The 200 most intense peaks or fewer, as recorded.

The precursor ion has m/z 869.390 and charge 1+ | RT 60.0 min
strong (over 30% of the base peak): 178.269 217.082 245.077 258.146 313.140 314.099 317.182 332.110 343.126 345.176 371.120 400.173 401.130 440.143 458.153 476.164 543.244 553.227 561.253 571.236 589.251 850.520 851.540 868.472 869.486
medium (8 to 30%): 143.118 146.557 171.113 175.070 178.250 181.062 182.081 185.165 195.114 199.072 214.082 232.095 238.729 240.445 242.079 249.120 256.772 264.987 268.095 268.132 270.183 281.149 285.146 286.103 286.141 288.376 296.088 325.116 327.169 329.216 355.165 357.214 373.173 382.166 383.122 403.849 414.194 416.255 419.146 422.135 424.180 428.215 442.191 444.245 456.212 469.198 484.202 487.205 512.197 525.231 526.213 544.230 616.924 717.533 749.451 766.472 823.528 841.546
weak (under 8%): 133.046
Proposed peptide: DESSGLVY
ID confidence: 99%
PTMs: none
Chemical formula: C37H56N8O16
Share of listed intensity explained: 34%
Protein: Bridge-like lipid transfer protein family member 3B (BLTP3B, A0JNW5)
Protein positions: 978-985
Organism: Homo sapiens
Residues whose order the peaks leave open: D1-E2
What each peak is: b5-H2O+ 458.153; b2+ 245.077; b5+ 476.164; a6+ 561.253; b6+ 589.251; internal SSGL 345.176; internal SGL 258.146; b3+ 332.110; a2+ 217.082; b6-H2O+ 571.236; b4-H2O+ 401.130; internal SSG-H2O 214.082; y2+ 281.149; internal SSG 232.095; internal GLV 270.183; y1+ 182.081; internal SGLV 357.214; b4+ 419.146

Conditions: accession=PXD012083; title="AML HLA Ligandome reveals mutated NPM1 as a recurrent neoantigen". The sample derives from Homo sapiens. Recorded for this sample: clinical group: acute myeloid leukemia; extract: HLA-bound peptides (immunoprecipitation). Measurement was carried out with no protease digestion. Frag. method: HCD.